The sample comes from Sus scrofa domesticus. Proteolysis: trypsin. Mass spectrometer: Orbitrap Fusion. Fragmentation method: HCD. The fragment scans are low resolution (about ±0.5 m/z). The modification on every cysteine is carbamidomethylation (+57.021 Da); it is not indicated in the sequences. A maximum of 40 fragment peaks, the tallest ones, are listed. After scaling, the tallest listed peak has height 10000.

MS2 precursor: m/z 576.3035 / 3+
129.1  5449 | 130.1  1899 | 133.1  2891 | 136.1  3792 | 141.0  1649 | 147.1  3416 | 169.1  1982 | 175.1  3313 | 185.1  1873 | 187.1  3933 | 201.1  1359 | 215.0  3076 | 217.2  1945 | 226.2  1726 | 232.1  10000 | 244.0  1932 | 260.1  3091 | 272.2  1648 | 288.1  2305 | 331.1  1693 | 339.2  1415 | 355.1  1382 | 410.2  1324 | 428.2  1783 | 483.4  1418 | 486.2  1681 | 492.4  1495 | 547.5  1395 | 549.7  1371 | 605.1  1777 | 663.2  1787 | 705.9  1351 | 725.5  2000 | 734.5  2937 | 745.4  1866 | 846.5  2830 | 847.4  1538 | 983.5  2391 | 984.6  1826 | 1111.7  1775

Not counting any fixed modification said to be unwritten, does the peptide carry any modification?
No modification to report.

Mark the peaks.
- 133.1: a1
- 175.1: y1
- 232.1: a2
- 260.1: b2
- 331.1: b3
- 492.4: y8 2+
- 547.5: y9-H2O 2+
- 663.2: y11 2+
- 725.5: y13-H2O 2+
- 734.5: y13 2+
- 745.4: y6
- 846.5: y7
- 847.4: y7 isotope
- 983.5: y8
- 984.6: y8 isotope
- 1111.7: y9

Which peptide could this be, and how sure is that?
CVAATLQHTAEEIKR [almost certain, 99%]

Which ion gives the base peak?
That peak, m/z 232.1, is a2: the first 2 residues (CV), charge 1+, minus CO.

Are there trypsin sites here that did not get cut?
Total missed: 1 (after K14).